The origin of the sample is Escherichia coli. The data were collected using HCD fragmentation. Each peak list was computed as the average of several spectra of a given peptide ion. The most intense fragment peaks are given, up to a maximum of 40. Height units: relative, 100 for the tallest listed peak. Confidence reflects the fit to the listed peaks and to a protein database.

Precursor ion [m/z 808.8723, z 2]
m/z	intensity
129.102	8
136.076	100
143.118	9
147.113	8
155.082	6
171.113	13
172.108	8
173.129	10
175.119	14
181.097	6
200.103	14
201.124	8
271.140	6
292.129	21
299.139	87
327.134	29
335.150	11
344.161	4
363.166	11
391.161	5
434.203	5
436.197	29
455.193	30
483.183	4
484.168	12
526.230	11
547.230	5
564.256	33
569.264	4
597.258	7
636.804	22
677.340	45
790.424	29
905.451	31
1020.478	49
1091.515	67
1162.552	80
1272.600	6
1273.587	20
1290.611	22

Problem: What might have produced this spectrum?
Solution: {"YYQAADDILQTC(cam)R": "99%"}

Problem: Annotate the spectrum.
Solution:
imm Y: 136.08
int QA-28: 172.11
y1: 175.12
int QA: 200.10
int QAA: 271.14
int YQ: 292.13
a2: 299.14
b2: 327.13
y2: 335.15
int YQA: 363.17
int YQAA: 434.20
y3: 436.20
b3: 455.19
b4: 526.23
y4-17: 547.23
y4: 564.26
y11-18^2: 636.80
y5: 677.34
y6: 790.42
y7: 905.45
y8: 1020.48
y9: 1091.52
y10: 1162.55
y11-18: 1272.60
y11-17: 1273.59
y11: 1290.61

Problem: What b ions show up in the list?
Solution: b2, b3 and b4.

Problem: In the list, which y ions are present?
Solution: y1, y2, y3, y4, y5, y6, y7, y8, y9, y10 and y11.